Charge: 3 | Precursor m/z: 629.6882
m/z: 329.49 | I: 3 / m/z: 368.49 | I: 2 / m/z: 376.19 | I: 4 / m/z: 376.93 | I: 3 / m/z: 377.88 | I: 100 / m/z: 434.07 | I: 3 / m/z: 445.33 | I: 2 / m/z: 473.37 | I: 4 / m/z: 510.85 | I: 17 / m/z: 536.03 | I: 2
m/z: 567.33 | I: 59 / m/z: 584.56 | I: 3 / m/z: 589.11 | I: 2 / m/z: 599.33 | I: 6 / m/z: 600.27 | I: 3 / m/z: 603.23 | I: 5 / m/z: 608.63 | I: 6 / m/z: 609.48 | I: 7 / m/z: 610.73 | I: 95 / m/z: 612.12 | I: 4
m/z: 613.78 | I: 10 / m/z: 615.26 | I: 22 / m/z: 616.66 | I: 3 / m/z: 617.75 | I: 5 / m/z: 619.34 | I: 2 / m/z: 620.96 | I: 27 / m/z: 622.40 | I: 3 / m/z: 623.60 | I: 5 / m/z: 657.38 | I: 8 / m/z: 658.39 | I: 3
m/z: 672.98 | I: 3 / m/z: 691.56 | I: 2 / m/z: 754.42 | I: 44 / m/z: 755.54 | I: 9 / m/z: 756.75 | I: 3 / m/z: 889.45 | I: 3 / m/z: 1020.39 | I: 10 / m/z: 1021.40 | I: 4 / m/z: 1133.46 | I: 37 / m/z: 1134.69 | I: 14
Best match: (+229.16)-VGSGDMLMLPPSPK(+229.16) - 99%
Modifications: a TMT 6/10/11-plex tag on the N-terminus and a TMT 6/10/11-plex tag on K14 | Elemental formula: C78[13C]8H145N17[15N]2O23S2 | Theoretical neutral mass: 1886.0411 Da | Mass error: +0.9 ppm | Intensity explained: 54% | Backbone bonds with an ion: 5 of 13 | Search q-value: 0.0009 | Protein match: Brefeldin A-inhibited guanine nucleotide-exchange protein 3 (Arfgef3, Q3UGY8) | Location: 1973-1986 | Protein's organism: Mus musculus | Measured neutral mass: 1886.043 Da
Assignments:
m/z: 329.49 | I: 3 n/a / m/z: 368.49 | I: 2 n/a / m/z: 376.19 | I: 4 y1 / m/z: 376.93 | I: 3 n/a / m/z: 377.88 | I: 100 y5++ / m/z: 434.07 | I: 3 n/a / m/z: 445.33 | I: 2 n/a / m/z: 473.37 | I: 4 n/a / m/z: 510.85 | I: 17 b8++ / m/z: 536.03 | I: 2 n/a
m/z: 567.33 | I: 59 b9++ / m/z: 584.56 | I: 3 n/a / m/z: 589.11 | I: 2 n/a / m/z: 599.33 | I: 6 n/a / m/z: 600.27 | I: 3 n/a / m/z: 603.23 | I: 5 n/a / m/z: 608.63 | I: 6 n/a / m/z: 609.48 | I: 7 n/a / m/z: 610.73 | I: 95 n/a / m/z: 612.12 | I: 4 n/a
m/z: 613.78 | I: 10 n/a / m/z: 615.26 | I: 22 n/a / m/z: 616.66 | I: 3 n/a / m/z: 617.75 | I: 5 n/a / m/z: 619.34 | I: 2 n/a / m/z: 620.96 | I: 27 n/a / m/z: 622.40 | I: 3 n/a / m/z: 623.60 | I: 5 n/a / m/z: 657.38 | I: 8 y4 / m/z: 658.39 | I: 3 y4 isotope
m/z: 672.98 | I: 3 n/a / m/z: 691.56 | I: 2 n/a / m/z: 754.42 | I: 44 y5 / m/z: 755.54 | I: 9 y5 isotope / m/z: 756.75 | I: 3 n/a / m/z: 889.45 | I: 3 b7 / m/z: 1020.39 | I: 10 b8 / m/z: 1021.40 | I: 4 b8 isotope / m/z: 1133.46 | I: 37 b9 / m/z: 1134.69 | I: 14 n/a

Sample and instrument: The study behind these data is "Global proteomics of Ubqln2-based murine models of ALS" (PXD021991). The study covers Homo sapiens and Mus musculus. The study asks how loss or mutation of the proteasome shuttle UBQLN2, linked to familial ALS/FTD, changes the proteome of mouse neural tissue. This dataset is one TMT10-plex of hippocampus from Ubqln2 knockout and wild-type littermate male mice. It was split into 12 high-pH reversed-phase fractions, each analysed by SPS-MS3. Sample details: material: hippocampus; tmt channels: Ubqln2 knockout and wild type littermates mixed; method: TMT10-plex SPS-MS3, Orbitrap Fusion; fraction: 1. Digest: trypsin. Fragmentation was done with CID. MS2 resolution: low (0.5 m/z tolerance).